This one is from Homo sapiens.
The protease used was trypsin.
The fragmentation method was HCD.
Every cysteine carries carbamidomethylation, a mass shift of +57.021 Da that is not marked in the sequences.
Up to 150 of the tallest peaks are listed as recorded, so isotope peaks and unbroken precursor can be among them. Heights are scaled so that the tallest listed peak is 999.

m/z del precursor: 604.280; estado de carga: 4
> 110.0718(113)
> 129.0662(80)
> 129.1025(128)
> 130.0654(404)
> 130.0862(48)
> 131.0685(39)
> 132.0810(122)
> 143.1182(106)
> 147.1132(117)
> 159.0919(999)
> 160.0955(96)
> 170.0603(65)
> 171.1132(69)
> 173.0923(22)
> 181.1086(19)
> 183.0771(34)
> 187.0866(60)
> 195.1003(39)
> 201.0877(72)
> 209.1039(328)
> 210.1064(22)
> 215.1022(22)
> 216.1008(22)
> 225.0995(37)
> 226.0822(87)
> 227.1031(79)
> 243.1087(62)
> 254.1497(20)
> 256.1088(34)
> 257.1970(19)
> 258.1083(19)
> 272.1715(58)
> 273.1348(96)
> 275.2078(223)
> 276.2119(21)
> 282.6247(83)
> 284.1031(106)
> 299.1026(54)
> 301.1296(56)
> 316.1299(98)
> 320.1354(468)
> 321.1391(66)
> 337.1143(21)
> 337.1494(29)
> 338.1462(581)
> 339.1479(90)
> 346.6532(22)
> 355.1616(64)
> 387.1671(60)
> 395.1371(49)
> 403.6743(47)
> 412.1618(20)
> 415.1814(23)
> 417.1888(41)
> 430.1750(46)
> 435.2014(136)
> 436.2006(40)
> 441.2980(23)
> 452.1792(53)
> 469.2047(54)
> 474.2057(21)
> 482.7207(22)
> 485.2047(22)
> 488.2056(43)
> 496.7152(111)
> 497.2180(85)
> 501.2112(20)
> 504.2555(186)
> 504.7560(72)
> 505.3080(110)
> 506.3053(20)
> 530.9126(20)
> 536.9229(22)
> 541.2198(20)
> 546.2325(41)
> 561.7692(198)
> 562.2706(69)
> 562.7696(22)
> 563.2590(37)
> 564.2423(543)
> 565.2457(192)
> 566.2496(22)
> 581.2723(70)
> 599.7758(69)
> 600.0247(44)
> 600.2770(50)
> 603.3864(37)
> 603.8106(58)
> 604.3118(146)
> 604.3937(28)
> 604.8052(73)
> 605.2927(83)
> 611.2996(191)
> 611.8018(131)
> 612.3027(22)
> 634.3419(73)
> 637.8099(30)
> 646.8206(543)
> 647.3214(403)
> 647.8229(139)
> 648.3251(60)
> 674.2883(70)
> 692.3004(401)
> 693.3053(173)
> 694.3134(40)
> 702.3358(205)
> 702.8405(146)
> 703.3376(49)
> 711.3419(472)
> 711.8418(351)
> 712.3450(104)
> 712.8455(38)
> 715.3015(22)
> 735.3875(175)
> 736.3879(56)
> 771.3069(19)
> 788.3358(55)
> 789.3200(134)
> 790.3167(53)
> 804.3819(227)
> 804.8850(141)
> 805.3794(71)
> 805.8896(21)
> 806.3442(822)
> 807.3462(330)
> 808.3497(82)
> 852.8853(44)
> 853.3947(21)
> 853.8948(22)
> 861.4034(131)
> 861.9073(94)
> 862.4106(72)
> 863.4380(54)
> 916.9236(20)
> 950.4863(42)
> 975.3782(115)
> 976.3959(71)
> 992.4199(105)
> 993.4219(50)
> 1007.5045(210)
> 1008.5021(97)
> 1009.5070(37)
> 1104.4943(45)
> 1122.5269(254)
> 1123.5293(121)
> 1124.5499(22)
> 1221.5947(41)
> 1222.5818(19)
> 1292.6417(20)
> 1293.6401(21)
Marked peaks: 147.1132 = y1, 275.2078 = y2, 634.3419 = y5, 735.3875 = y6, 863.4380 = y7, 950.4863 = y8, 1007.5045 = y9, 504.2555 = y9++, 1122.5269 = y10, 561.7692 = y10++, 1221.5947 = y11, 611.2996 = y11++, 1292.6417 = y12, 646.8206 = y12++, 711.3419 = y13++, 804.3819 = y14++, 861.4034 = y15++, 209.1039 = b2, 338.1462 = b3, 435.2014 = b4, 564.2423 = b5, 282.6247 = b5++, 692.3004 = b6, 346.6532 = b6++, 806.3442 = b7, 403.6743 = b7++, 992.4199 = b8, 496.7152 = b8++, 129.1025 = y1-H2O, 130.0862 = y1-NH3, 257.1970 = y2-H2O, 637.8099 = y12-H2O++, 702.3358 = y13-H2O++, 852.8853 = y15-NH3++, 916.9236 = y16-NH3++, 320.1354 = b3-H2O, 417.1888 = b4-H2O, 546.2325 = b5-H2O, 674.2883 = b6-H2O, 788.3358 = b7-H2O, 789.3200 = b7-NH3, 488.2056 = b8-NH3++, 181.1086 = a2, 599.7758 = prec-NH3++++, 143.1182 = AV-CO internal, 171.1132 = AV internal, 173.0923 = AE-CO internal, 183.0771 = AE-H2O internal, 201.0877 = AE internal, 215.1022 = VD internal, 227.1031 = EP internal, 243.1087 = QN internal, 258.1083 = EQ internal, 273.1348 = NW-CO internal, 301.1296 = NW internal, 316.1299 = WE internal, 337.1494 = PEQ-H2O internal, 355.1616 = PEQ internal, 387.1671 = WEA internal, 412.1618 = NWE-H2O internal, 415.1814 = EAVD internal, 430.1750 = NWE internal, 469.2047 = PEQN internal, 501.2112 = NWEA internal, 110.0718 = imm. H, 159.0919 = imm. W, 160.0955 = imm. W 13C, 210.1064 = b2 13C, 276.2119 = y2 13C, 321.1391 = b3-H2O 13C, 339.1479 = b3 13C, 436.2006 = b4 13C, 497.2180 = b8++ 13C, 504.7560 = y9++ 13C, 562.2706 = y10++ 13C, 562.7696 = y10++ 13C2, 565.2457 = b5 13C, 566.2496 = b5 13C2, 600.0247 = prec-NH3++++ 13C, 600.2770 = prec-NH3++++ 13C2, 611.8018 = y11++ 13C, 612.3027 = y11++ 13C2, 647.3214 = y12++ 13C, 647.8229 = y12++ 13C2, 648.3251 = y12++ 13C3, 693.3053 = b6 13C, 694.3134 = b6 13C2, 702.8405 = y13-H2O++ 13C, 703.3376 = y13-H2O++ 13C2, 711.8418 = y13++ 13C, 712.3450 = y13++ 13C2, 712.8455 = y13++ 13C3, 736.3879 = y6 13C, 790.3167 = b7-NH3 13C, 804.8850 = y14++ 13C, 805.3794 = y14++ 13C2, 807.3462 = b7 13C, 808.3497 = b7 13C2, 853.3947 = y15-NH3++ 13C, 853.8948 = y15-NH3++ 13C2, 861.9073 = y15++ 13C, 862.4106 = y15++ 13C2, 993.4219 = b8 13C, 1008.5021 = y9 13C, 1009.5070 = y9 13C2, 1123.5293 = y10 13C, 1293.6401 = y12 13C
Interpretation: HAEPEQNWEAVDGSQTETEKK at M+1 - 0.90
PTMs: none
Chemical formula: C101H153N29O40
Calculated mass: 2412.0830 Da
Share of listed intensity explained: 85%
Protein: Cation-independent mannose-6-phosphate receptor (IGF2R, P11717)
Organism: Homo sapiens
Measured neutral mass: 2413.091 Da (M+1 peak)
Residues whose order the peaks leave open: H1-A2, E17-E19